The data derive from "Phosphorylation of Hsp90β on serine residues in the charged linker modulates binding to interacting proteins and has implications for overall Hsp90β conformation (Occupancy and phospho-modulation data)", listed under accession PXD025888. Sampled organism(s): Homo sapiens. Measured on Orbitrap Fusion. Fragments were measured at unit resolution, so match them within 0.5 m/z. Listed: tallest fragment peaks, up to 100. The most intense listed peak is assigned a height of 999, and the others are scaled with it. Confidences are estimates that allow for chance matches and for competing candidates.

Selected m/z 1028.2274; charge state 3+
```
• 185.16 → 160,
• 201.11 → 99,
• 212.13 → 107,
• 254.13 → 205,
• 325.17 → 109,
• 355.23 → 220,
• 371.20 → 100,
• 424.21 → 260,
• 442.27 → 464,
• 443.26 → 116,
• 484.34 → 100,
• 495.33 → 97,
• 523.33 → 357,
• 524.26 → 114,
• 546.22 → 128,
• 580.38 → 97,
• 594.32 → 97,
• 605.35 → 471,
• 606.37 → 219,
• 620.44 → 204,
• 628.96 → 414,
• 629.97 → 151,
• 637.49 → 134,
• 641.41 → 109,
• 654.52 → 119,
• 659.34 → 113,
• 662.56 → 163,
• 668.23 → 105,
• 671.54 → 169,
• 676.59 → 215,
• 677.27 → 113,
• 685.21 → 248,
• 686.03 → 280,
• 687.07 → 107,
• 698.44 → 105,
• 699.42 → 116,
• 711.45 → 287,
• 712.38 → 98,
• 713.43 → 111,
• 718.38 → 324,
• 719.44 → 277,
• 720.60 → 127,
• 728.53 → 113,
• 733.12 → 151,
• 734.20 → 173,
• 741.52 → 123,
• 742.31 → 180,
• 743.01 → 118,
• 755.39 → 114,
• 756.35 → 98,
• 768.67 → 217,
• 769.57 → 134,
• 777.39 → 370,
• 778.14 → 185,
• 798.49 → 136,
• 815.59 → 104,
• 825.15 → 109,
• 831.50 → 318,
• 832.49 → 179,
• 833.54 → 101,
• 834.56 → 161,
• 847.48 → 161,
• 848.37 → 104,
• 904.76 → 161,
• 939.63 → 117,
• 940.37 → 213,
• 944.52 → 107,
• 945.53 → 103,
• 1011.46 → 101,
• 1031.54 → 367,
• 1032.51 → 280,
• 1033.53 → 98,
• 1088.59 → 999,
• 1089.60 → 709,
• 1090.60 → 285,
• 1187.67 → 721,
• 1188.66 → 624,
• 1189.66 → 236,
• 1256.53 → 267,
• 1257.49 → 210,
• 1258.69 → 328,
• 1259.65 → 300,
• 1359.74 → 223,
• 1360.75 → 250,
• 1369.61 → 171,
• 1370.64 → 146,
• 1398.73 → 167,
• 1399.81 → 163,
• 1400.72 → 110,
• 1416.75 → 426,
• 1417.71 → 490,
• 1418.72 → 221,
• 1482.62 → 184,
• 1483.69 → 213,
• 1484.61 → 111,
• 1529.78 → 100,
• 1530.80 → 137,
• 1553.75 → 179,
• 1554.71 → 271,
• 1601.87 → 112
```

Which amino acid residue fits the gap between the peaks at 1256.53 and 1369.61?
The difference is 113.08, which corresponds to leucine or isoleucine (L/I), residue mass 113.08.

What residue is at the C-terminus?
K, lysine.

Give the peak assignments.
{"y10": 1088.59, "y11": 1187.67, "y10 13C": 1089.60, "y11 13C": 1188.66, "y5": 605.35, "y4": 442.27, "y14": 1416.75, "b12++": 628.96, "b15++": 777.39, "y9": 1031.54, "b5": 523.33, "y12": 1258.69, "y6": 718.38, "y7": 831.50, "y12 13C": 1259.65, "b7": 711.45, "y9 13C": 1032.51, "b12": 1256.53, "b4": 424.21, "y13": 1359.74, "y3": 355.23, "y5 13C": 606.37, "b14 13C": 1483.69, "b12 13C": 1257.49, "y2": 254.13, "b14": 1482.62, "b15": 1553.75, "y7 13C": 832.49, "b13": 1369.61, "y14-H2O": 1398.73, "y14-H2O 13C": 1399.81, "b13 13C": 1370.64, "b8": 798.49, "b19-H2O++": 939.63, "y4 13C": 443.26, "b5 13C": 524.26, "a3": 325.17, "y8": 944.52, "y15": 1529.78, "b7 13C": 712.38, "b6": 580.38, "y11++": 594.32}

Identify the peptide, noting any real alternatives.
K(+8)SEAVGMSNQTDLLALGTAVGSILLYSTVK(+8) [99%]

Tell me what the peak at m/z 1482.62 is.
The signal at m/z 1482.62 corresponds to b14, namely the first 14 residues (KSEAVGMSNQTDLL), charge 1+.